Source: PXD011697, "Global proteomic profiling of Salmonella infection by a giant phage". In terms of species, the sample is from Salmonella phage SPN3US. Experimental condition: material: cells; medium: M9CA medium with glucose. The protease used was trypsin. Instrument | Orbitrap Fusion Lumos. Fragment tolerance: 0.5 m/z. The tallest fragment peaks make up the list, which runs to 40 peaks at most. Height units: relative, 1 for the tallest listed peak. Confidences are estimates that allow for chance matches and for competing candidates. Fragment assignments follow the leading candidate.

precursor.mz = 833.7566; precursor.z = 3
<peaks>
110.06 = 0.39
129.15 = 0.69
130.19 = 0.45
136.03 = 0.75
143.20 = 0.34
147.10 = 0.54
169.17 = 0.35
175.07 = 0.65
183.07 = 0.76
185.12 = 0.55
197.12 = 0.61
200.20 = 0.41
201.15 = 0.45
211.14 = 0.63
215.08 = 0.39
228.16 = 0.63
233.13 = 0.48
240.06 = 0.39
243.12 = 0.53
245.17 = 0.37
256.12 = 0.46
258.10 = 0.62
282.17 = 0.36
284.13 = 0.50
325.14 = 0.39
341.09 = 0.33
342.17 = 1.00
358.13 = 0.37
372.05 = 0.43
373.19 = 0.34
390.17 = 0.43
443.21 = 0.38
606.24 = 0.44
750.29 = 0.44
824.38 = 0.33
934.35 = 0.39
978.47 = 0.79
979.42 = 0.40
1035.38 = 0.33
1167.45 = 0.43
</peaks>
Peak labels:
- y1, 175.07
- y3, 390.17
- y5, 606.24
- y8, 934.35
- y9, 1035.38
- b2, 228.16
- b3, 342.17
- b3-NH3, 325.14
- a2, 200.20
First choice: INNLPLNPM[+15.9949]IEQATNTLSESQR
P(correct): 0.90
Calculated monoisotopic mass: 2498.2435 Da
Precursor mass error: +1.8 ppm
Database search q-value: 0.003
Measured neutral mass: 2498.248 Da
Residues whose order the peaks leave open: I1-N2, L4-A13, N15-L17, S18-E19, S20-Q21